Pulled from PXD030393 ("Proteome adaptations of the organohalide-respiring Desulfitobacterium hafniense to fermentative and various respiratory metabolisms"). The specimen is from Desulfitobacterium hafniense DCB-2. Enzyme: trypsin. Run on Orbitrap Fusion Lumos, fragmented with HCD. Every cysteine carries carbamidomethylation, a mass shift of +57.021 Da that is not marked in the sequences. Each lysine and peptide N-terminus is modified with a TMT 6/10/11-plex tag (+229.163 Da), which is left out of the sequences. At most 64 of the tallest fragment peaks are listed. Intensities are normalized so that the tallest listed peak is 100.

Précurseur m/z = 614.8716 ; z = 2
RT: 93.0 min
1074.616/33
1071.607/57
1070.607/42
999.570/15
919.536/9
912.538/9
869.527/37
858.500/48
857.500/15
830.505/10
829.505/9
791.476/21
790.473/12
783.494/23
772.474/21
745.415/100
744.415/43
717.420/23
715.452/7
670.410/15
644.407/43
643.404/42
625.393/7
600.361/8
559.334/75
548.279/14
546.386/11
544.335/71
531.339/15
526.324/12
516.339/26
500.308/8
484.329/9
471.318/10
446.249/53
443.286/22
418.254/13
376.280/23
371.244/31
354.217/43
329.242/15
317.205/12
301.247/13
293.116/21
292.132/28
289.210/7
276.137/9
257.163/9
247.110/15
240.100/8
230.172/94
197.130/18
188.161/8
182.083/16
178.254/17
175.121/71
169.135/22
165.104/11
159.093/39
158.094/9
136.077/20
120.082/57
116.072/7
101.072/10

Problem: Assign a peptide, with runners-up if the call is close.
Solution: SEIWIPVR - 99%

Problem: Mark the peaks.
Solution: 175.121 is y1, 371.244 is y3, 484.329 is y4, 670.410 is y5, 783.494 is y6, 912.538 is y7, 317.205 is b1, 446.249 is b2, 559.334 is b3, 745.415 is b4, 858.500 is b5, 158.094 is y1-NH3, 257.163 is y2-NH3, 354.217 is y3-NH3, 289.210 is a1, 418.254 is a2, 531.339 is a3, 717.420 is a4, 830.505 is a5, 159.093 is immonium W, 230.172 is whole tag

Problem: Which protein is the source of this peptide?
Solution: Transcriptional regulator, AraC family (Dhaf_2210, B8FSN2), residues 280 to 287.